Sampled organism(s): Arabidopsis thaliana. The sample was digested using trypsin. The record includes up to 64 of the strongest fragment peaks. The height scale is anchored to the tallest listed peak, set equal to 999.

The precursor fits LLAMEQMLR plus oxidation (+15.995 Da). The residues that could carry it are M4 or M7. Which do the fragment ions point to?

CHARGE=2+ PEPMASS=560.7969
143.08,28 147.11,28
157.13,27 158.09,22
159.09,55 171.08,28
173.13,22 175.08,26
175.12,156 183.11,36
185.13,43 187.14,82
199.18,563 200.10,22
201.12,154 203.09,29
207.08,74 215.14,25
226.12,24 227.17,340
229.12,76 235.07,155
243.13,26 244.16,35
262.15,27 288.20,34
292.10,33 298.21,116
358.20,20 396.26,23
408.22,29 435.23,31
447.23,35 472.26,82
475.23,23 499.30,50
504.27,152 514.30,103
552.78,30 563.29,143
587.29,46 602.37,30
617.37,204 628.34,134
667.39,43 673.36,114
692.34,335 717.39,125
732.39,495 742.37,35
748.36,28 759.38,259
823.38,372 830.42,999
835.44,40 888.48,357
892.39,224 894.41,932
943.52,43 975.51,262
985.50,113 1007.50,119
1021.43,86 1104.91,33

The observation of y3 at 435.23, y4 at 563.29 and y5 at 692.34 is consistent with M7 and inconsistent with M4. The site is M7: LLAMEQM(ox)LR.

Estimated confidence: secure
Ions assigned: y1-NH3 = 158.09 | y1 = 175.12 | a2 = 199.18 | b2 = 227.17 | y2 = 288.20 | b3 = 298.21 | y3 = 435.23 | y4-CH4SO = 499.30 | y4 = 563.29 | y5-CH4SO = 628.34 | y5 = 692.34 | y6-CH4SO = 759.38 | y6 = 823.38 | y7-CH4SO = 830.42 | y7 = 894.41 | y8 = 1007.50
Probable second peptide in the scan: M(ox)SGVDLELSR (2+), giving b2 = 235.07 | y2 = 262.15 | b3 = 292.10 | y4 = 504.27 | y6 = 732.39 | y8 = 888.48 | y9 = 975.51